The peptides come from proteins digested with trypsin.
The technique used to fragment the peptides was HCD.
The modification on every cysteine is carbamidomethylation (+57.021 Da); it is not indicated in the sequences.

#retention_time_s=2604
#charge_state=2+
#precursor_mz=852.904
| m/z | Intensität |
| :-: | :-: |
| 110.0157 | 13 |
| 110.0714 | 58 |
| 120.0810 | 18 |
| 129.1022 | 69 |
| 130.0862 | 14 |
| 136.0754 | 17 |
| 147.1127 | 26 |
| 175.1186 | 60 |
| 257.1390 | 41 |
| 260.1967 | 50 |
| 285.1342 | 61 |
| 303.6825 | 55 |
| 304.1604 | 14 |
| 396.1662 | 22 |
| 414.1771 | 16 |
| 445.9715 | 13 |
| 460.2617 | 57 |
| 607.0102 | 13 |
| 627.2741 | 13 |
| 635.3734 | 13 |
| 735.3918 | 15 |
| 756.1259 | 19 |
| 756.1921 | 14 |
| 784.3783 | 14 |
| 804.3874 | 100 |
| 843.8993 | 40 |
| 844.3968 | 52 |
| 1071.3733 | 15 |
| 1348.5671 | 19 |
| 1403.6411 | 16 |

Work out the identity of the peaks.
175.1186 [y1]; 304.1604 [y2]; 460.2617 [y3]; 784.3783 [y12 2+]; 285.1342 [b2]; 414.1771 [b3]; 1403.6411 [y11-NH3]; 396.1662 [b3-H2O]; 257.1390 [a2]; 843.8993 [precursor-H2O 2+]; 844.3968 [precursor-NH3 2+]; 110.0714 [immonium H]; 120.0810 [immonium F]

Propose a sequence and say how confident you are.
HFEELETIMDRER
Confidence in the match: confident, 99%

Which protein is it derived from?
SWI/SNF complex subunit SMARCC2 (SMARCC2, Q8TAQ2, Homo sapiens), residues 905 to 917 (other genes whose proteins hold it: 1).

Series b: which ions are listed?
b2 and b3.

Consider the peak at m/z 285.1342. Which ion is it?
The ion at m/z 285.1342 is b2, corresponding to the first 2 residues (HF), charge 1+.